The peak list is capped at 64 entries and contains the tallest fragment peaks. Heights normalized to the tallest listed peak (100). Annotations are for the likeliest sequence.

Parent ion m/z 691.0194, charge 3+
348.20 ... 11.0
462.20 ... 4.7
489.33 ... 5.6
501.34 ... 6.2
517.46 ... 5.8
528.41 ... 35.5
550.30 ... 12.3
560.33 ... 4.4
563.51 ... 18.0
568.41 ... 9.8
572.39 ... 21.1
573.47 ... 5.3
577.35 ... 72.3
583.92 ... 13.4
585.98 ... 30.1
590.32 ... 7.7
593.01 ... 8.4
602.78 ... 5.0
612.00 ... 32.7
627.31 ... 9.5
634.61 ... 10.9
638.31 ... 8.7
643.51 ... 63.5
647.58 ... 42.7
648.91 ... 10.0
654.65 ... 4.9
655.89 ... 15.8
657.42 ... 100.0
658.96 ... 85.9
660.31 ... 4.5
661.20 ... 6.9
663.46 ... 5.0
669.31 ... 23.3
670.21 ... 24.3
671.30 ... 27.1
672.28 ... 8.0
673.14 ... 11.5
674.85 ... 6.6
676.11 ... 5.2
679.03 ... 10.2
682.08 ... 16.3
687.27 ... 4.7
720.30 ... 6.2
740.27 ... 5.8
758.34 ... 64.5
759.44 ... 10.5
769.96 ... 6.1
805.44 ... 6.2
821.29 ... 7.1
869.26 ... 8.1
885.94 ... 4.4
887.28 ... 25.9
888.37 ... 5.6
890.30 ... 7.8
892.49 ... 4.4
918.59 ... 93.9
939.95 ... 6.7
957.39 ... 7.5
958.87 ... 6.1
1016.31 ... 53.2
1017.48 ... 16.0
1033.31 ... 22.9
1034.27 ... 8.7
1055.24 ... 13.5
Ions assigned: 462.20 = y4, 590.32 = y6 +GA, 687.27 = y7 +P, 1055.24 = y10 +HC(cam)A, 528.41 = y10++, 593.01 = y11++ +E, 885.94 = y17++, 501.34 = b3 +(tmt)-ATV, 572.39 = b4 +A, 671.30 = b5 +V, 887.28 = b7 +SE, 1016.31 = b8 +E, 577.35 = b9++ +H, 769.96 = b13++, 805.44 = b14++ +A, 669.31 = y7-H2O, 670.21 = y7-NH3, 869.26 = b7-H2O, 568.41 = b9-H2O++, 657.42 = y12++ or b10++, 758.34 = y8 or b6, 573.47 = b4 13C, 672.28 = b5 13C, 888.37 = b7 13C, 1017.48 = b8 13C
Best match: (tmt)-ATVAVSEEHC(cam)APGATSVR
P(correct): 0.99
Other contenders: nothing close
Modified residues: a TMT 6/10/11-plex tag on the N-terminus and carbamidomethylation on C10
Molecular formula: C83[13C]4H144N25[15N]O30S
Intensity explained: 47%
Backbone bonds with an ion: 11 of 17
Protein: Uncharacterized protein KIAA1671 (KIAA1671, Q9BY89)
Protein positions: 833-850
Species: Homo sapiens
Observed mass: 2070.036 Da
Order not shown by the fragments: T2-V3, S6-E7, C10-A11, T15-R18

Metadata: Sample from Homo sapiens. Sample conditions: run type: fraction series; material: hiPSC-derived pancreatic endocrine cells and adult pancreatic islets (mixed in TMT pool); extract: basic pH reversed-phase peptide fraction. Protease: trypsin. Instrument used: Orbitrap Fusion. Fragmentation used: CID. Expect fragment mass errors of up to 0.5 m/z.